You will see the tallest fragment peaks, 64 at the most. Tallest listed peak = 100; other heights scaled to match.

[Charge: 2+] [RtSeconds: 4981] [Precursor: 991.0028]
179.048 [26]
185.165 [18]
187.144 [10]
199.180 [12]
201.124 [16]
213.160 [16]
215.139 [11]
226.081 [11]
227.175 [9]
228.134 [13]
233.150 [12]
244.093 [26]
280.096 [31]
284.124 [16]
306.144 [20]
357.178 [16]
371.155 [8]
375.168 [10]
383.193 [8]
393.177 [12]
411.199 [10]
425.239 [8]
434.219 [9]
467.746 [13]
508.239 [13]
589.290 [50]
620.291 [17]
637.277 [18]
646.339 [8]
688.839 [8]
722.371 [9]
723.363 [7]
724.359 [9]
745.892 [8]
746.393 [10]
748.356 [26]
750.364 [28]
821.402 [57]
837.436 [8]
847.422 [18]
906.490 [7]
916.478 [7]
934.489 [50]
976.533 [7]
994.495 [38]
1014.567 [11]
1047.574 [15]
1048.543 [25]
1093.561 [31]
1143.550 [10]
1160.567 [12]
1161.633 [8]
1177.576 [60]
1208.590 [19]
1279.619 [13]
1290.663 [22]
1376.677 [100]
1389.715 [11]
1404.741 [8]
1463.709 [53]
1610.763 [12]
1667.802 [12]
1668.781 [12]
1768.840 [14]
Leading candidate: LVTGFSPADVFVQWMQR
Certainty: 99%
PTMs: none | Molecular formula: C92H137N23O24S | Monoisotopic mass: 1979.9928 Da | Error: -0.9 ppm | Intensity explained: 40% | Bonds covered: 13 of 16 | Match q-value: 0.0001 | Observed mass: 1979.991 Da | Cleavage: one end was not made by the enzyme
Labelled peaks:
  434.219 y3
  620.291 y4
  748.356 y5
  847.422 y6
  994.495 y7
  1093.561 y8
  1208.590 y9
  1279.619 y10
  1376.677 y11
  688.839 y11++
  1463.709 y12
  1610.763 y13
  1667.802 y14
  1768.840 y15
  213.160 b2
  723.363 y12-H2O++
  185.165 a2
  284.124 int(PAD)
  306.144 int(TGF)
  371.155 int(SPAD)
  383.193 int(PADV)
  393.177 int(TGFS)

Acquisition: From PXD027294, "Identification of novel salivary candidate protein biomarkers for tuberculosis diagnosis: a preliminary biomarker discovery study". The sample under study is from Homo sapiens. Experimental condition: material: saliva. Proteins were proteolysed with trypsin. The fragmentation method was HCD, and the measurements were made on Q Exactive.